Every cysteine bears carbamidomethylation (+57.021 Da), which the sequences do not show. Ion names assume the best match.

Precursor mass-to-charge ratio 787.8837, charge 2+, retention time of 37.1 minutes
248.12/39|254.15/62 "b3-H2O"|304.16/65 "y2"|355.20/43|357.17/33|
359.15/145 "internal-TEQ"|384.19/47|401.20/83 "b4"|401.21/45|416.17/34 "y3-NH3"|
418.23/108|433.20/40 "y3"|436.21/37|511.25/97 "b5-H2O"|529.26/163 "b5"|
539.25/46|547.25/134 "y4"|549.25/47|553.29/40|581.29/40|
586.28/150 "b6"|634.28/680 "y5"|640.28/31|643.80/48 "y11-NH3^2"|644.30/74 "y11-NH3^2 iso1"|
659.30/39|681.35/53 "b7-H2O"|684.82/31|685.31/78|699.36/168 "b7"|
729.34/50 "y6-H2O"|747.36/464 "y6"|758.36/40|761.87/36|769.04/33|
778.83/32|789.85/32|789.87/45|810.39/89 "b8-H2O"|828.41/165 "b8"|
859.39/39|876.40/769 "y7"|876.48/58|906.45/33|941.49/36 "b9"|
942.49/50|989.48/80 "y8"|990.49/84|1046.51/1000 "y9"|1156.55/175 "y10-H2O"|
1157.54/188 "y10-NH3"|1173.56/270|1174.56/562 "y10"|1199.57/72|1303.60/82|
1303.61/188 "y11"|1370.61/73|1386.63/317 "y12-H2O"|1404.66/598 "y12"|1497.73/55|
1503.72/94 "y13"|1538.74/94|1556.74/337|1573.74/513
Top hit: AVTEQGLELSNEER
Probability correct: 99%
PTMs: none
Molecular formula: C64H107N19O27
Intensity explained: 72%
Bond coverage: 12 of 13
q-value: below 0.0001
Measured neutral mass: 1573.753 Da
Order not shown by the fragments: E13-R14

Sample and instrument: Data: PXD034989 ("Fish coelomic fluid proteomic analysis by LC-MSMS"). Peptides were generated by digestion with trypsin. Instrument for these spectra: timsTOF Pro.